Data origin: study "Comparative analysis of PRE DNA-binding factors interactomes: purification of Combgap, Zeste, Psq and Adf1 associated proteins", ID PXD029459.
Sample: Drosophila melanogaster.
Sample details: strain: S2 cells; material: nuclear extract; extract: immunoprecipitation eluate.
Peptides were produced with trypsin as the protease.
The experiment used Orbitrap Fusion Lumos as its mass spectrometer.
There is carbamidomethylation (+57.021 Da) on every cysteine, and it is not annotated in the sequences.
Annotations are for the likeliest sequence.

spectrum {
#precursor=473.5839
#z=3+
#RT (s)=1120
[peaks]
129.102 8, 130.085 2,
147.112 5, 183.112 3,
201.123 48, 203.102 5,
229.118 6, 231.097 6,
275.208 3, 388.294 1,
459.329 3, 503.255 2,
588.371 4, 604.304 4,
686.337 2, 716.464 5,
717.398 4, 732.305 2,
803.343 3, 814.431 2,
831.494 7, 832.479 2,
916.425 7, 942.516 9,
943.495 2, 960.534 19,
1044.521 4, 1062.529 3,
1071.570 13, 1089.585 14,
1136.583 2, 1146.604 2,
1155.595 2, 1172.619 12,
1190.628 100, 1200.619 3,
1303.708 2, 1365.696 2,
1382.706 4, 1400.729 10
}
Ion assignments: 147.112 y1 +K; 275.208 y2 +K; 388.294 y3 +L; 459.329 y4 +A; 588.371 y5 +E; 716.464 y6 +K; 831.494 y7 +D; 960.534 y8 +E; 1089.585 y9 +E; 1190.628 y10 +T; 1303.708 y11 +L; 229.118 b2 +DL; 129.102 y1-H2O; 130.085 y1-NH3; 942.516 y8-H2O; 1071.570 y9-H2O; 1172.619 y10-H2O; 201.123 a2; 203.102 int TE-CO; 231.097 int TE
Call: DLTEEDKEALKK
Probability correct: 99%
Mods: none; Molecular formula: C60H103N15O24; Calculated mass: 1417.7300 Da; Mass error: -0.1 ppm; Share of listed intensity explained: 81%; Protein match: DnaJ homolog shv (shv, Q9VPQ2); Residues: 329-340; Species: Drosophila melanogaster; Neutral mass: 1417.730 Da; Residues whose order the peaks leave open: none